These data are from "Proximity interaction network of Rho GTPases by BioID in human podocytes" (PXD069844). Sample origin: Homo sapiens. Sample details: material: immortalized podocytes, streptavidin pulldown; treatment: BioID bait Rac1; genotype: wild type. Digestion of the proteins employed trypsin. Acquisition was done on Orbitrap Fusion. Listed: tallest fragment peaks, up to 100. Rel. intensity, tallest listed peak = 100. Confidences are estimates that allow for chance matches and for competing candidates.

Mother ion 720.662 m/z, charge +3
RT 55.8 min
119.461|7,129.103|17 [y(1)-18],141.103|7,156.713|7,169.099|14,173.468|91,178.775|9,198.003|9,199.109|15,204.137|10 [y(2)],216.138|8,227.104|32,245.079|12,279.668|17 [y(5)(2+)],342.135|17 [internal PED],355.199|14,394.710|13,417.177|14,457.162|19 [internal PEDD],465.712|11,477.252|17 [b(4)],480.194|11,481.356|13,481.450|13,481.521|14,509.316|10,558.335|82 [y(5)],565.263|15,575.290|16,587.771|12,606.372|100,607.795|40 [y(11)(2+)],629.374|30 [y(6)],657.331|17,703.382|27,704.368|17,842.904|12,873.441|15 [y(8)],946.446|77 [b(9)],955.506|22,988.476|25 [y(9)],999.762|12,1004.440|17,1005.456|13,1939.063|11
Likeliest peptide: LPEHPEGGEPEDDEAPAK[Carboxymethyl]GK
ID confidence: about even